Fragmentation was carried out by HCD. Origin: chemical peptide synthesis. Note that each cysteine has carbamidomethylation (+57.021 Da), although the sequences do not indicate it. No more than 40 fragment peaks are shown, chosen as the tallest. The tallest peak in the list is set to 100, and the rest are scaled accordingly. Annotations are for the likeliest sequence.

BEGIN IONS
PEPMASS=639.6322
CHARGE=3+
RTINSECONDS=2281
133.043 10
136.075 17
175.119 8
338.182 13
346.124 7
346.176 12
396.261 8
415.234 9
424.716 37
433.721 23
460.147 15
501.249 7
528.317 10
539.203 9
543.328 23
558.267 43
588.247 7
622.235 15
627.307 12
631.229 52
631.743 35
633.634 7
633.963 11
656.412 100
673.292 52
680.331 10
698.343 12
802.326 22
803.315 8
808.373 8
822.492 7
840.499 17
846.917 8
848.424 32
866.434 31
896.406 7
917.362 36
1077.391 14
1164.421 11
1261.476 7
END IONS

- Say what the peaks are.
  - y1 +R, 175.119
- y2 +Y, 338.182
- y3 +Y, 501.249
- y4 +G, 558.267
- y5 +D, 673.292
- y7 +DE, 917.362
- y8 +C, 1077.391
- y8^2, 539.203
- y9 +S, 1164.421
- y10 +P, 1261.476
- b4, 396.261
- b5 +F, 543.328
- b6 +I, 656.412
- b8 +PS, 840.499
- y10-H2O^2, 622.235
- b8-H2O, 822.492
- parent-H2O^3, 633.634
- parent-NH3^3, 633.963
- int PGIF, 415.234
- int PSCD, 460.147
- int PGIFI, 528.317
- immonium C(cam), 133.043
- immonium Y, 136.075

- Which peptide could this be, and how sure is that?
  KPGIFIPSCDEDGYYR
Certainty: near certain
Also possible: nothing close

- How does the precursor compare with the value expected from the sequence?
  The m/z should be 639.6331 in theory, so the error is -1.4 ppm.